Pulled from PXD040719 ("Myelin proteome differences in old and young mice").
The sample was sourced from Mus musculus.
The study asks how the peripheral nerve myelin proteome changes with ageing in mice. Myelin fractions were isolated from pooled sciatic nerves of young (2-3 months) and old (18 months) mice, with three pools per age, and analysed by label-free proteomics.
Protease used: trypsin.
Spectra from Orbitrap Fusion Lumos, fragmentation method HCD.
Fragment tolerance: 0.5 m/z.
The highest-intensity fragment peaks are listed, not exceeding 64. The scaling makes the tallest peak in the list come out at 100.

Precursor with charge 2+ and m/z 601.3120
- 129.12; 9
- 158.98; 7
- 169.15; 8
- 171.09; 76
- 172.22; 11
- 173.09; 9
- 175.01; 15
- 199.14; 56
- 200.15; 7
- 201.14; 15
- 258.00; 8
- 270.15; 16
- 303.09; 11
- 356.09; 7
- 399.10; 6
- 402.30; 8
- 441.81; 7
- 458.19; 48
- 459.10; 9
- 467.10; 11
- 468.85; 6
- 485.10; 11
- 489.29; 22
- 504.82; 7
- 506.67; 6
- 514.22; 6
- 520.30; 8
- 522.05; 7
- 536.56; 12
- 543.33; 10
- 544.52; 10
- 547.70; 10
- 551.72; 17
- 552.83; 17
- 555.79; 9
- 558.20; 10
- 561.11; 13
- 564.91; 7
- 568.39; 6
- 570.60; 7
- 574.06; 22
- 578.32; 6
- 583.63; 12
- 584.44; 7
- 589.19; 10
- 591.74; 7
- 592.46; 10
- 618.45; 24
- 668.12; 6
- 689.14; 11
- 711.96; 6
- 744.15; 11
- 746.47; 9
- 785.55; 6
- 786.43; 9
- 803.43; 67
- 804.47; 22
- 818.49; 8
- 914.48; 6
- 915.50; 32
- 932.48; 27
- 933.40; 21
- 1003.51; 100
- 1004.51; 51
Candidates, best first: {"VVAEGQESVQR": 0.99}
Modified residues: none; Calculated mass: 1200.6099 Da; Mass error: -0.3 ppm; Intensity explained: 54%; Bond coverage: 10 of 10; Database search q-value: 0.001; Species: Mus musculus; Neutral mass: 1200.609 Da; Termini: one end was not made by the enzyme
Labelled peaks: y9+ = 1003.51; a2+ = 171.09; y7+ = 803.43; b2+ = 199.14; y9+ iso1 = 1004.51; y8+ = 932.48; y5+ = 618.45; y7+ iso1 = 804.47; y4+ = 489.29; y10++ = 551.72; b3+ = 270.15; y1+ = 175.01; y2+ = 303.09; parent-H2O++ = 592.46; y6+ = 746.47; y7-NH3+ = 786.43; y3+ = 402.30; y8-H2O+ = 914.48; b4+ = 399.10; y7-H2O+ = 785.55